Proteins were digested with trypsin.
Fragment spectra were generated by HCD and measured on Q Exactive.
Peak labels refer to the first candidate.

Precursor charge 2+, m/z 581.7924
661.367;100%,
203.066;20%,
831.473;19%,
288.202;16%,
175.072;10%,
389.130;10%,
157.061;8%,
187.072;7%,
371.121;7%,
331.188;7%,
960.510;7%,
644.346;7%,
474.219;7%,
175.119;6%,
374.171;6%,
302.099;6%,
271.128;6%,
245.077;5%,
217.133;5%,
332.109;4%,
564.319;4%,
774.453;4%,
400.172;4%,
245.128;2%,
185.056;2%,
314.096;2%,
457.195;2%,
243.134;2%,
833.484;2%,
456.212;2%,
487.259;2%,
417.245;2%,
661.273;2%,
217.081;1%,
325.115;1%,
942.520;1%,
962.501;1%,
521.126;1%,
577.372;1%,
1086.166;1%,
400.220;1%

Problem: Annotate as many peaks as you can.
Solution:
y1 +R	175.12
y2 +L	288.20
y3 +E	417.25
y4 +F	564.32
y5 +P	661.37
y5++	331.19
y6 +L	774.45
y7 +G	831.47
y8 +E	960.51
b2 +SD	203.07
b3 +E	332.11
b4 +G	389.13
y3-NH3	400.22
y5-NH3	644.35
b2-H2O	185.06
b3-H2O	314.10
b4-H2O	371.12
a2	175.07
internal EG	187.07
internal DE-CO	217.08
internal PF-CO	217.13
internal EL	243.13
internal DE	245.08
internal PF	245.13
internal DEG	302.10
internal PFE	374.17
internal LPFE	487.26

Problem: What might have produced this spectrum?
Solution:
* SDEGLPFELR (firm, 99%)